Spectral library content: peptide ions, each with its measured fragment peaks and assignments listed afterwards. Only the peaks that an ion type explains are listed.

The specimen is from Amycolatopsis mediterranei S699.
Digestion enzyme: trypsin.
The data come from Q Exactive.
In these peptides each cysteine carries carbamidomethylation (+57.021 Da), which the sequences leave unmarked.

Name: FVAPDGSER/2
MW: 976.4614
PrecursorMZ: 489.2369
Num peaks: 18
70.066 30 P immonium
72.081 34 V immonium
84.045 12 E-18 immonium
102.055 13 E immonium
120.081 67 F immonium
141.102 6 internal AP-28
158.092 3 y1-17
169.098 5 internal AP
175.118 26 y1
219.149 100 a2
247.144 65 b2
318.180 7 b3
330.650 52 y6^2
366.169 13 y7^2
448.215 44 y4
563.242 25 y5
660.294 80 y6
731.330 76 y7
Reliability: fairly confident, 90%

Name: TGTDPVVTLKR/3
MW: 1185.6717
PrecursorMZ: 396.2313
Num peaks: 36
84.081 12 K-17 immonium
86.097 38 L/I immonium
88.040 6 D immonium
131.081 53 a2
141.066 25 b2-18
158.092 7 y1-17
159.076 55 b2
169.133 63 internal PV-28
173.128 7 internal VT-28
175.119 54 y1
185.092 8 internal DP-28
189.087 11 internal TD-28
197.128 45 internal PV
199.071 11 internal TD-18
201.123 6 internal VT
213.086 9 internal DP
217.082 13 internal TD
259.176 6 y4^2
286.185 7 y2-17
296.198 9 internal PVV
303.213 19 y2
308.708 7 y5^2
312.154 11 internal DPV
357.138 12 b4-18
375.151 13 b4
406.770 50 y7^2
416.297 24 y3
454.192 10 b5-18
464.285 7 y8^2
472.202 10 b5
517.345 87 y4
553.260 9 b6-18
571.272 7 b6
616.413 100 y5
715.482 25 y6
812.534 32 y7
Reliability: confident, 99%